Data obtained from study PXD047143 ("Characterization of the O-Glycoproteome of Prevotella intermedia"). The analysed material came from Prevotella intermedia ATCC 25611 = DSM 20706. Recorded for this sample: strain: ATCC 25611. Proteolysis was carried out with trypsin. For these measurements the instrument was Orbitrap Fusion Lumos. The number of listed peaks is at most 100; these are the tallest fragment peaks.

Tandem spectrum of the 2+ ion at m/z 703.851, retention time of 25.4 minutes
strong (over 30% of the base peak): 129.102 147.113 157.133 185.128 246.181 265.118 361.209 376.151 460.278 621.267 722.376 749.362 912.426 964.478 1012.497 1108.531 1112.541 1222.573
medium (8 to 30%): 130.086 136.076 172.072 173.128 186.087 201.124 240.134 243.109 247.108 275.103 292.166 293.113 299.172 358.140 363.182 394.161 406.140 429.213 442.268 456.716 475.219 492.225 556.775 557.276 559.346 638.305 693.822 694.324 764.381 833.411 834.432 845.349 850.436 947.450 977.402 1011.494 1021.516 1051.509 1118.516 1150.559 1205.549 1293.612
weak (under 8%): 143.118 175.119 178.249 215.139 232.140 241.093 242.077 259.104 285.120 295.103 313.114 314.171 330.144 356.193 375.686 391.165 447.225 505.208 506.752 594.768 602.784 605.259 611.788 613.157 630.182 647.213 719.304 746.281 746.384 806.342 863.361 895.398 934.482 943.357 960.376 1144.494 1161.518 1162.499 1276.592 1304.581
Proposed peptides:
  LANGSNQM[Dioxidation]VVDVK, probability 90%
PTMs: dioxidation on M8 | Elemental formula: C57H99N17O22S | Theoretical neutral mass: 1405.6871 Da | Bonds covered: 12 of 12 | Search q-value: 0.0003 | Neutral mass: 1405.687 Da
Matched peaks:
147.113: y1
246.181: y2
361.209: y3
460.278: y4
559.346: y5
722.376: y6
850.436: y7
964.478: y8
1051.509: y9
1108.531: y10
1222.573: y11
611.788: y11(2+)
1293.612: y12
185.128: b2
299.172: b3
356.193: b4
1161.518: b11
129.102: y1-H2O
130.086: y1-NH3
442.268: y4-H2O
833.411: y7-NH3
947.450: y8-NH3
1205.549: y11-NH3
602.784: y11-H2O(2+)
1276.592: y12-NH3
638.305: y12-H2O(2+)
1144.494: b11-NH3
157.133: a2
172.072: internal NG
186.087: internal AN
241.093: internal NGS-H2O
243.109: internal NQ
259.104: internal NGS
314.171: internal VVD
330.144: internal SNQ
391.165: internal QM[Dioxidation]V
406.140: internal NQM[Dioxidation]
505.208: internal NQM[Dioxidation]V